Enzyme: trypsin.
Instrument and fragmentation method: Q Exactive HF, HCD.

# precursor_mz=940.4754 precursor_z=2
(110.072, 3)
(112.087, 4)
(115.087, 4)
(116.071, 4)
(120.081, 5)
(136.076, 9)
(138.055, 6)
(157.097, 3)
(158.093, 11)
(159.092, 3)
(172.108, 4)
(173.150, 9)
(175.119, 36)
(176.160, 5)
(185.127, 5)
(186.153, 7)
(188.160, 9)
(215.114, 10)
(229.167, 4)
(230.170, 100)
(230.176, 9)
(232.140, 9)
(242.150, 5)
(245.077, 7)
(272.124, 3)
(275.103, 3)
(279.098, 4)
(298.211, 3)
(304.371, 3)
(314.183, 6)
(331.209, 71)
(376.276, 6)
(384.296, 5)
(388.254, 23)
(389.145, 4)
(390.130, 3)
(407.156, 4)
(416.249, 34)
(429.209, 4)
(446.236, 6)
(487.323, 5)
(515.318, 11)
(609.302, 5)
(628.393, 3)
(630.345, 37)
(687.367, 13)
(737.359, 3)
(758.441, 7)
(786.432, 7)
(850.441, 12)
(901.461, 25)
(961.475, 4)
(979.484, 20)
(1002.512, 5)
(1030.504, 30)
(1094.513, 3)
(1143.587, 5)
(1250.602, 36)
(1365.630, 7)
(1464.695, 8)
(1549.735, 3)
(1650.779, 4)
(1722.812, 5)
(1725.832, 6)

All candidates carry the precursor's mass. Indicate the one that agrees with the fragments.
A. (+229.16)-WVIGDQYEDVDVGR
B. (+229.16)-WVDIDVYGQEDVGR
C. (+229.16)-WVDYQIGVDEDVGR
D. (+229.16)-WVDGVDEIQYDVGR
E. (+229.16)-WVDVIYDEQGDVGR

(+229.16)-WVDGVDEIQYDVGR, candidate D. Number of matched b and y ions: 10 for A, 11 for B, 11 for C, 21 for D and 11 for E.

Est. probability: 0.99
Peaks accounted for: 230.17: tag ion, 331.21: y(3)+, 630.35: b(3)+, 175.12: y(1)+, 1250.60: y(11)+, 416.25: b(1)+, 1030.50: b(7)+, 901.46: b(6)+, 388.25: a(1)+, 979.48: y(8)+, 687.37: b(4)+, 850.44: y(7)+, 515.32: b(2)+, 158.09: y(1)-NH3+, 215.11: y(2)-NH3+, 232.14: y(2)+, 136.08: imm Y, 1464.70: y(13)+, 786.43: b(5)+, 245.08: internal DE, 758.44: a(5)+, 1365.63: y(12)+, 314.18: y(3)-NH3+, 446.24: y(4)+, 1143.59: b(8)+, 487.32: a(2)+, 609.30: y(5)+, 242.15: internal IQ, 1002.51: a(7)+, 112.09: imm R-NH3, 407.16: internal QYD, 961.48: y(8)-H2O+, 429.21: y(4)-NH3+, 279.10: internal YD, 1094.51: y(9)+, 737.36: y(6)+, 272.12: internal VDG, 1549.74: b(11)+, 159.09: imm W, 157.10: internal GV